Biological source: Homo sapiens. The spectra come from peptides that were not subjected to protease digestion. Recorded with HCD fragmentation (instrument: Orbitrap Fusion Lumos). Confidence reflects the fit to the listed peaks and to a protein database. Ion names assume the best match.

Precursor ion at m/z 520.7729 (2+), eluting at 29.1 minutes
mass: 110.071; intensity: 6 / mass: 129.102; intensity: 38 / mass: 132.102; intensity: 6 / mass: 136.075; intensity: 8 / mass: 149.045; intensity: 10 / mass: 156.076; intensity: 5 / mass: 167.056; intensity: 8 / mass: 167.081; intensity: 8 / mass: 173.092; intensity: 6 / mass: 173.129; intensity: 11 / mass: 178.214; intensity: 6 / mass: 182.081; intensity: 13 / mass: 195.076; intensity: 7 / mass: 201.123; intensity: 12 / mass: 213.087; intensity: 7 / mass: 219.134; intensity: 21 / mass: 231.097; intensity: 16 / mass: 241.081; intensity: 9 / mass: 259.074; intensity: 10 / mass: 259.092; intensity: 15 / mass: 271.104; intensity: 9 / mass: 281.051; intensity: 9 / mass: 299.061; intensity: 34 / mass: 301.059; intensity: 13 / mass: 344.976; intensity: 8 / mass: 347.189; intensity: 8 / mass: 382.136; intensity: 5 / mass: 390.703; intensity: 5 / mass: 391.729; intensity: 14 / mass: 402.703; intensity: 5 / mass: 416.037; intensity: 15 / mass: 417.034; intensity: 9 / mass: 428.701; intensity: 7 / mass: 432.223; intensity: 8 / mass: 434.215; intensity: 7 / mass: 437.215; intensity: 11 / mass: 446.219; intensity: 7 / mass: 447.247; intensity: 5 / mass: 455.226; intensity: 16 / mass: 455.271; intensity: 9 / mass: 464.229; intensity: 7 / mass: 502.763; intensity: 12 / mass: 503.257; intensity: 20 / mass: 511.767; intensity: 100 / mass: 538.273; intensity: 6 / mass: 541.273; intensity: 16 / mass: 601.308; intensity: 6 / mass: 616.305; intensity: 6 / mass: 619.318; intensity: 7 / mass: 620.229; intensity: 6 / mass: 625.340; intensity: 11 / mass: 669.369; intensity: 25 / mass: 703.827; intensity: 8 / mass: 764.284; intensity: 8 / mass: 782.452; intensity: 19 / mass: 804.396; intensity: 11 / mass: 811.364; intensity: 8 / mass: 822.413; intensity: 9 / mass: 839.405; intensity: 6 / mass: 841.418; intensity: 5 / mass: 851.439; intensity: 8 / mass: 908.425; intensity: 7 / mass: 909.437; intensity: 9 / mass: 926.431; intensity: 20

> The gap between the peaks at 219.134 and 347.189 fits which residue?
Observed 128.055, residue mass 128.059, matched to glutamine (Q).

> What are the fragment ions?
110.071 immonium H, 132.102 y1, 201.123 y2-H2O, 219.134 y2, 231.097 a2, 241.081 b2-H2O, 259.092 b2, 347.189 y3, 391.729 y7++, 402.703 b7-H2O++, 446.219 b8-H2O++, 447.247 y8-H2O++, 455.226 b8++, 511.767 precursor-H2O++, 541.273 y5, 619.318 b5-H2O, 669.369 y6, 782.452 y7, 804.396 b7-H2O, 822.413 b7, 909.437 b8

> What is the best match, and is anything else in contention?
  EEIKHGQSL [99%]

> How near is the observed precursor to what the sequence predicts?
The m/z calculates to 520.7722, so the error is +1.4 ppm.